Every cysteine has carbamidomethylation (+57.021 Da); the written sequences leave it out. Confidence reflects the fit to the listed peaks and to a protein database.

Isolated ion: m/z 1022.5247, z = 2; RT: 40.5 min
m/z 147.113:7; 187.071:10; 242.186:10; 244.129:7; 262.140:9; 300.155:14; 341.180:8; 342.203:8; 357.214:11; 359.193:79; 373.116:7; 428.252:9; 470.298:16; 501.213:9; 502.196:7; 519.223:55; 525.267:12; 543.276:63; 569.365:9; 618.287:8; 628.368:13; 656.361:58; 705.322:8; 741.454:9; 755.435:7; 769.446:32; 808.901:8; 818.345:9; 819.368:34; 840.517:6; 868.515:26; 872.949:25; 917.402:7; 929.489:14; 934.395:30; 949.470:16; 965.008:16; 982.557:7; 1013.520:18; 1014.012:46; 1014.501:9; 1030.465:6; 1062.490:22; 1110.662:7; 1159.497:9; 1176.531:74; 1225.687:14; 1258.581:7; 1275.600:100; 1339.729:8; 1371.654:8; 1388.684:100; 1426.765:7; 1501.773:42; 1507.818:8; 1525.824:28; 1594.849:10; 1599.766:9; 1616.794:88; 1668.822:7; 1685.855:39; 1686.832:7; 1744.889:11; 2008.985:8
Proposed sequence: DALKDIIVNKDNSVCPDK (99%)
Monoisotopic mass: 2043.0307 Da | Bond coverage: 17 of 17 | Observed mass: 2043.035 Da
Ions assigned: {"147.113": "y1", "262.140": "y2", "359.193": "y3", "519.223": "y4", "618.287": "y5", "705.322": "y6", "819.368": "y7", "934.395": "y8", "1062.490": "y9", "1176.531": "y10", "1275.600": "y11", "1388.684": "y12", "1501.773": "y13", "1616.794": "y14", "808.901": "y14++", "1744.889": "y15", "872.949": "y15++", "929.489": "y16++", "965.008": "y17++", "187.071": "b2", "300.155": "b3", "428.252": "b4", "543.276": "b5", "656.361": "b6", "769.446": "b7", "868.515": "b8", "982.557": "b9", "1110.662": "b10", "1225.687": "b11", "1339.729": "b12", "1426.765": "b13", "1525.824": "b14", "1685.855": "b15", "949.470": "b17++", "244.129": "y2-H2O", "341.180": "y3-H2O", "501.213": "y4-H2O", "502.196": "y4-NH3", "1159.497": "y10-NH3", "1258.581": "y11-NH3", "1371.654": "y12-NH3", "1599.766": "y14-NH3", "525.267": "b5-H2O", "1507.818": "b14-H2O", "1668.822": "b15-NH3", "628.368": "a6", "741.454": "a7", "840.517": "a8", "1013.520": "parent-H2O++", "1014.012": "parent-NH3++", "242.186": "internal-LK", "342.203": "internal-DII", "357.214": "internal-LKD", "373.116": "internal-CPD", "470.298": "internal-LKDI"}

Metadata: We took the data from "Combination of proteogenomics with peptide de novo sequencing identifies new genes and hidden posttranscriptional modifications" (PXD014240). This sample is of Sordaria macrospora origin. Conditions of this sample: strain: R19027 (wild type); genotype: wild type; genome: PRJNA391581; material: mycelium; time: 7 days; medium: BMM liquid medium; method: trypsin digestion, pH 8. Peptides were generated by digestion with trypsin.